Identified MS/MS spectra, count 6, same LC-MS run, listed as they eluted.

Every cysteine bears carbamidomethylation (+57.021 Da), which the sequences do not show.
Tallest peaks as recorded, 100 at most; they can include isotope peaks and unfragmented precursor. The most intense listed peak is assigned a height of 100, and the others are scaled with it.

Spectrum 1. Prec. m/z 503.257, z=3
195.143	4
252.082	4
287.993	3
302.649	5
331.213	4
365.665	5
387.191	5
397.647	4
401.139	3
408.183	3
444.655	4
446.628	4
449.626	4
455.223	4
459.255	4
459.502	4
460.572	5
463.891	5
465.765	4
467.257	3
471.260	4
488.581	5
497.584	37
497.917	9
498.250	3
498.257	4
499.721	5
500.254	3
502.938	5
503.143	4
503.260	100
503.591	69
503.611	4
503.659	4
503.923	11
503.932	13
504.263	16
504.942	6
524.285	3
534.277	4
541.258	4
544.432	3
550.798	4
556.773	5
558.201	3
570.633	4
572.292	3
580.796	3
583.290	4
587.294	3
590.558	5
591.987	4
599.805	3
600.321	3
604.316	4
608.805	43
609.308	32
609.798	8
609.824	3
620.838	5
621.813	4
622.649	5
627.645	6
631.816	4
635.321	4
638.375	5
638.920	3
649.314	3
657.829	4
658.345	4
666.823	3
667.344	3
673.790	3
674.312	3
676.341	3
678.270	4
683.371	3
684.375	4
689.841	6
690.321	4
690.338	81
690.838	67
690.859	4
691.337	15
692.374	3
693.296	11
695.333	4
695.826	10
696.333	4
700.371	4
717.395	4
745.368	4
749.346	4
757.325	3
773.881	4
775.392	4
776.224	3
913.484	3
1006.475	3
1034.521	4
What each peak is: 604.316 y5+; 717.395 y6+ +I; 465.765 y8++ +NV; 608.805 y11++ +GND; 690.338 y12++ +Y; 587.294 y5-NH3+; 700.371 y6-NH3+; 913.484 y8-NH3+; 599.805 y11-H2O++; 497.584 prec-NH3+++; 503.260 prec+++; 401.139 int. GNDN; 497.917 prec-NH3+++ 13C; 498.250 prec-NH3+++ 13C2; 503.591 prec+++ 13C; 503.923 prec+++ 13C2; 504.263 prec+++ 13C3; 609.308 y11++ 13C; 690.838 y12++ 13C; 691.337 y12++ 13C2
Top candidate: KYGNDNVIASDRR (0.90)
Chemical formula: C62H102N22O22
Monoisotopic mass: 1506.7539 Da
Protein: GDP-L-fucose synthase (NEF87_000166, A0ABY6HKD3)
Location: 24-36
Protein's organism: Candidatus Lokiarchaeum

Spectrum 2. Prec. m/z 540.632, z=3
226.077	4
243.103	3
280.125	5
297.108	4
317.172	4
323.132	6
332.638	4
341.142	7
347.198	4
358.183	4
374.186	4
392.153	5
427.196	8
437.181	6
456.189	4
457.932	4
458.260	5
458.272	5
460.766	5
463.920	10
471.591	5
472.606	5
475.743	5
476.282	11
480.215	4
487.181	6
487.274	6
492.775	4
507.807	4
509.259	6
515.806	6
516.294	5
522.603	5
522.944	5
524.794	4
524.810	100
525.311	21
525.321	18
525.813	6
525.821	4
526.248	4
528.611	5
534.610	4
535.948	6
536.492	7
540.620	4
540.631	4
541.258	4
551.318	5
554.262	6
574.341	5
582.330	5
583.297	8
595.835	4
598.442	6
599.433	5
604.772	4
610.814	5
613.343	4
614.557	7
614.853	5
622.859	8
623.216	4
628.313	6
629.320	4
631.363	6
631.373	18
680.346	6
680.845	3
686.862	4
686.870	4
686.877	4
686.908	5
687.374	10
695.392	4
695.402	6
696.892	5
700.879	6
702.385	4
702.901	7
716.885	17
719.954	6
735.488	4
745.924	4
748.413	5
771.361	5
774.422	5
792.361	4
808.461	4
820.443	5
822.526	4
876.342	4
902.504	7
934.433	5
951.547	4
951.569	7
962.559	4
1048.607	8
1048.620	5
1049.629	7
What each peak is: 735.488 y6+; 822.526 y7+ +S; 951.569 y8+ +E; 476.282 y8++; 1048.620 y9+ +P; 524.810 y9++; 574.341 y10++ +V; 631.363 y11++ +N; 695.392 y12++ +Q; 745.924 y13++ +T; 515.806 y9-H2O++; 516.294 y9-NH3++; 622.859 y11-NH3++; 686.877 y12-NH3++; 341.142 b3-H2O+; 554.262 b5-H2O+; 540.631 prec+++; 525.311 y9++ 13C; 525.813 y9++ 13C2
Top candidate: ETQNVPESHPIIKK (0.99)
Chemical formula: C71H118N20O23
Monoisotopic mass: 1618.8679 Da
Protein: Serine/threonine-protein kinase PknD (NEF87_001219, A0ABY6HN43)
Location: 140-153
Protein's organism: Candidatus Lokiarchaeum

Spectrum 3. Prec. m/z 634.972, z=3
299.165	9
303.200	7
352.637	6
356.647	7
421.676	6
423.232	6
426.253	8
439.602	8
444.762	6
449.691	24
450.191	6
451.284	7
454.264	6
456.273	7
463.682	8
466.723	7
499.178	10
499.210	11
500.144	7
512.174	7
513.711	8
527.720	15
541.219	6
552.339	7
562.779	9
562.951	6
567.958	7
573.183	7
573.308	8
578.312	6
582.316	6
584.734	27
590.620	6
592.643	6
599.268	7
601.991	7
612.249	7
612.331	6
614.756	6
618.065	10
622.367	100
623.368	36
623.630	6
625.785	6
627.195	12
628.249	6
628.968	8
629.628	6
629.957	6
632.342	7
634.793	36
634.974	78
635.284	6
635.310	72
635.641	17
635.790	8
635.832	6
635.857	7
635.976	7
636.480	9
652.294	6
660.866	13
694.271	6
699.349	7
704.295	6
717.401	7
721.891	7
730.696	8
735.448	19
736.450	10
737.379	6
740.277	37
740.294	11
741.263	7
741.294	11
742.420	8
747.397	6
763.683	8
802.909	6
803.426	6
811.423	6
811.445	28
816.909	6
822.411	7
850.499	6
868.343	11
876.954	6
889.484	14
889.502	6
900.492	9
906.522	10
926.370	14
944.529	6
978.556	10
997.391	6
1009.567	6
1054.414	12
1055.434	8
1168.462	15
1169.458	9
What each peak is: 622.367 y5+; 735.448 y6+ +I; 906.522 y8+ +GN; 582.316 y10++ +WA; 822.411 y14++; 512.174 b5+; 627.195 b6+ +D; 740.277 b7+ +L; 926.370 b8+ +W; 463.682 b8++; 997.391 b9+ +A; 499.210 b9++; 1054.414 b10+ +G; 527.720 b10++; 1168.462 b11+ +N; 584.734 b11++; 889.484 y8-NH3+; 444.762 y8-H2O++; 573.308 y10-H2O++; 628.968 prec-H2O+++; 634.974 prec+++; 623.368 y5+ 13C; 635.310 prec+++ 13C; 635.641 prec+++ 13C2; 736.450 y6+ 13C; 1169.458 b11+ 13C
Top candidate: DSGHDDLWAGNIATFRK (0.99)
Chemical formula: C83H123N25O27
Monoisotopic mass: 1901.9020 Da
Protein: Dihydromethanophenazine:CoB--CoM heterodisulfide reductase subunit D (NEF87_000687, A0ABY6HLL8)
Location: 191-207
Protein's organism: Candidatus Lokiarchaeum

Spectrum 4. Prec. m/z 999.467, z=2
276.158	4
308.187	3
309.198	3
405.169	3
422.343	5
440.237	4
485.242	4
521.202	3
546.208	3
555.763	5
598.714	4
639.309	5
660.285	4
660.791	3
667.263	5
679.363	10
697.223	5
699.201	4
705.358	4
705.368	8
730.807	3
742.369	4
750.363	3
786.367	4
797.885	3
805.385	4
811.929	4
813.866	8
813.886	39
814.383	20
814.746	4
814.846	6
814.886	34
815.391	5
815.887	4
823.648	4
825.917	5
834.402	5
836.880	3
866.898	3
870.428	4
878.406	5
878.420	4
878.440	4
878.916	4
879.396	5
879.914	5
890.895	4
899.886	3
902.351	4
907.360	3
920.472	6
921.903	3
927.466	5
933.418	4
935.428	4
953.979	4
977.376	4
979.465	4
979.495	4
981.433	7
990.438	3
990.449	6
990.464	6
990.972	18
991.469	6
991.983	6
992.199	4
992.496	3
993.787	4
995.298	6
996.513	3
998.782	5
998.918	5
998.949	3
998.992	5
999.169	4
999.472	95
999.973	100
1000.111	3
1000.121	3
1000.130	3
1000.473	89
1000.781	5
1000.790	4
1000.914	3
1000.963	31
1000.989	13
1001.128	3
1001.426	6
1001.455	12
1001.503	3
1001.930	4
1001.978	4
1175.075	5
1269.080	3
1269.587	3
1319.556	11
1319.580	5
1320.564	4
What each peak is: 1319.580 y11+; 660.285 y11++; 813.886 y14++ +PPI; 878.406 y15++ +E; 679.363 b6+; 805.385 y14-NH3++; 990.464 prec-H2O++; 990.972 prec-NH3++; 999.472 prec++; 660.791 y11++ 13C; 814.383 y14++ 13C; 814.886 y14++ 13C2; 815.391 y14++ 13C3; 991.469 prec-NH3++ 13C; 999.973 prec++ 13C
Top candidate: ELEPPIPDVGEYHMDTR (0.90)
Chemical formula: C87H132N22O30S
Monoisotopic mass: 1996.9200 Da
Protein: Chromosome partition protein Smc (NEF87_004941, A0ABY6HYP9)
Location: 345-361
Protein's organism: Candidatus Lokiarchaeum

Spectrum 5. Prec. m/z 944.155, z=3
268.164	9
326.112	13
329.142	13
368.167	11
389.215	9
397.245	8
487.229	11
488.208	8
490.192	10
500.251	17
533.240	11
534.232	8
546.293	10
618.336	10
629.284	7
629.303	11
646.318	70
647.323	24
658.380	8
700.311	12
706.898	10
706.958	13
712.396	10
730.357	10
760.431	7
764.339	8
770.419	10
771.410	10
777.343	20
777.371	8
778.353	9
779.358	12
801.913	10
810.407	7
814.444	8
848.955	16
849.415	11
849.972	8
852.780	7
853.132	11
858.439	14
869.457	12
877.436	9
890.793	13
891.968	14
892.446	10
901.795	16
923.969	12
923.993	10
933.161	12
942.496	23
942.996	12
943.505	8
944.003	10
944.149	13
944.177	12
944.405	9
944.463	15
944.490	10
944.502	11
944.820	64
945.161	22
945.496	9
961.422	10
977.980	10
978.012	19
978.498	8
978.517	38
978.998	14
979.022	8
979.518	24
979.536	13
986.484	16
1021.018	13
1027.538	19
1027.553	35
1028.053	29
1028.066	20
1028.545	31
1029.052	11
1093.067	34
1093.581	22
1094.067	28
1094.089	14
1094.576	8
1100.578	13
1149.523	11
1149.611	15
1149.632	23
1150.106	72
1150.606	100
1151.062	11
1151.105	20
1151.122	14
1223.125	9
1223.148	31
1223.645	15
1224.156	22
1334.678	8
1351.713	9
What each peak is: 814.444 y8+; 986.484 y10+ +GD; 770.419 y15++; 891.968 y17++ +SR; 942.496 y18++ +T; 978.012 y19++ +A; 1027.553 y20++ +V; 1093.067 y21++ +M; 1149.611 y22++ +I; 1223.148 y23++ +F; 1351.713 y25++ +EQ; 533.240 b5+; 646.318 b6+ +I; 777.371 b7+ +M; 629.284 b6-NH3+; 944.149 prec+++; 647.323 b6+ 13C; 942.996 y18++ 13C; 943.505 y18++ 13C2; 944.003 y18++ 13C3; 978.517 y19++ 13C; 979.022 y19++ 13C2; 1028.053 y20++ 13C; 1223.645 y23++ 13C; 1224.156 y23++ 13C2
Top candidate: GAEQFIMVATSRPETLLGDSAIATHSK (0.90)
Chemical formula: C122H200N34O41S
Monoisotopic mass: 2829.4331 Da
Protein: Valine--tRNA ligase (NEF87_001829, A0ABY6HSJ9)
Location: 235-261
Protein's organism: Candidatus Lokiarchaeum

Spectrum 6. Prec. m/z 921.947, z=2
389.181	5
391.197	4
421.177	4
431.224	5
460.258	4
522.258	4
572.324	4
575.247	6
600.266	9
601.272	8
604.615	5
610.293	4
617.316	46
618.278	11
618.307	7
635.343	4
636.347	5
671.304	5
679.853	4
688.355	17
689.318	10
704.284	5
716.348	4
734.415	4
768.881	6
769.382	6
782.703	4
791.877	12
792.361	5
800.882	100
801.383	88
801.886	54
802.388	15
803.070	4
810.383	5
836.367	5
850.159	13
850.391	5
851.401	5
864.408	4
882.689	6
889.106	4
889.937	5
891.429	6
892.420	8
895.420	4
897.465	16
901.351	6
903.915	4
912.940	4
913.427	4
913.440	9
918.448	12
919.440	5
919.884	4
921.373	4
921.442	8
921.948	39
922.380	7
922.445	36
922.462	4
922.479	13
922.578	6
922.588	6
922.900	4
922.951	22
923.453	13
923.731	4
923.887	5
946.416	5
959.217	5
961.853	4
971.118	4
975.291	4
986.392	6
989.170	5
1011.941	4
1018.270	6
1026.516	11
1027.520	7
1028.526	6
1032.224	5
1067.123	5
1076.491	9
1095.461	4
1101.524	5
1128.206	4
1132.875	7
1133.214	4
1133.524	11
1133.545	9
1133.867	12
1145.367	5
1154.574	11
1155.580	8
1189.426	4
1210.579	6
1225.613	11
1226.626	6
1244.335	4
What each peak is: 635.343 y5+; 734.415 y6+ +V; 897.465 y7+ +Y; 1026.516 y8+ +E; 1154.574 y9+ +Q; 1225.613 y10+ +A; 800.882 y13++ +PDY; 618.278 b5+; 689.318 b6+ +A; 946.416 b8+ +QE; 768.881 y13-CH4SO++; 791.877 y13-H2O++; 792.361 y13-NH3++; 600.266 b5-H2O+; 671.304 b6-H2O+; 912.940 prec-H2O++; 913.427 prec-NH3++; 921.948 prec++; 575.247 int. PDYAQ; 704.284 int. PDYAQE; 769.382 y13-CH4SO++ 13C; 801.383 y13++ 13C; 801.886 y13++ 13C2; 802.388 y13++ 13C3; 922.445 prec++ 13C; 1027.520 y8+ 13C; 1028.526 y8+ 13C2; 1155.580 y9+ 13C; 1226.626 y10+ 13C
Top candidate: ELPDYAQEYVEM[+15.9949]VIK (0.99)
Chemical formula: C83H127N17O28S
Monoisotopic mass: 1841.8757 Da
Protein: ATP citrate synthase (NEF87_000072, A0ABY6HJT3)
Location: 397-411
Protein's organism: Candidatus Lokiarchaeum

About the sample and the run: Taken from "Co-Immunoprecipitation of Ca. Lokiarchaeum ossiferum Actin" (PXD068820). Sample origin: Candidatus Lokiarchaeum ossiferum. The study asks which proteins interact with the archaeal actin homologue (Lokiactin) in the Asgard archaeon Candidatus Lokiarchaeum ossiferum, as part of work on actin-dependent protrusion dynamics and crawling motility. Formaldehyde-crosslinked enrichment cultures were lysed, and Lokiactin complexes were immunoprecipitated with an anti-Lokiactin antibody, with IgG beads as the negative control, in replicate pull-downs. Mild formaldehyde crosslinking, detergent lysis, anti-Lokiactin or IgG magnetic-bead IP; on-bead LysC/trypsin digestion, C18 StageTips; nanoLC (Aurora C18, 60 min gradient) on timsTOF HT in DDA-PASEF mode; FragPipe label-free quantification. Experimental condition: material: formaldehyde-crosslinked cell lysate; treatment: anti-Lokiactin antibody pull-down; extract: immunoprecipitation, on-bead digest. enzyme=trypsin. Data acquired on timsTOF HT.